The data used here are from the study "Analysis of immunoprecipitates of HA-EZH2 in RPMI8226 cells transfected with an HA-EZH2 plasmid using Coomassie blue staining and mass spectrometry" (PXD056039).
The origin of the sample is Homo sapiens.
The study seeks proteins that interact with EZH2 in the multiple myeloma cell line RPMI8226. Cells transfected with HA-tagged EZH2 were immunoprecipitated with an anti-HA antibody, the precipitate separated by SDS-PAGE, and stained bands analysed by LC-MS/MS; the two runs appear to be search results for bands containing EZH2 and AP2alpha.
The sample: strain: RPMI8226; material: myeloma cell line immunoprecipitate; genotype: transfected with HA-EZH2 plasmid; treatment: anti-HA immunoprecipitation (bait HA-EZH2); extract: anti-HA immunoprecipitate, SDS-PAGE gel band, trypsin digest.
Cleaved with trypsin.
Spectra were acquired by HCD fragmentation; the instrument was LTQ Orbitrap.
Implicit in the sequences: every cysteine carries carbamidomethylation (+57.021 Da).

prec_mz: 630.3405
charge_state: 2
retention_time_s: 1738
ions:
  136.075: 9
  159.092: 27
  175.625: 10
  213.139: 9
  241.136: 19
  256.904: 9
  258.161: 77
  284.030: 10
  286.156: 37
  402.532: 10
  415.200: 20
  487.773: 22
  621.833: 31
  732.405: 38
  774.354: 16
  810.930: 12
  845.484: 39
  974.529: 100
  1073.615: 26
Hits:
#1 WVEISNEVRK (good)
PTMs: none
Elemental formula: C56H90N16O17
Precursor mass error: -0.4 ppm
Bonds covered: 4 of 9
Protein's organism: Homo sapiens
Order taken from the database: S5-K10
Fragment ions:
ion	m/z
imm W	159.092
a2	258.161
b2	286.156
b3	415.200
y8(2+)	487.773
parent-NH3(2+)	621.833
y6	732.405
y7	845.484
y8	974.529
y9	1073.615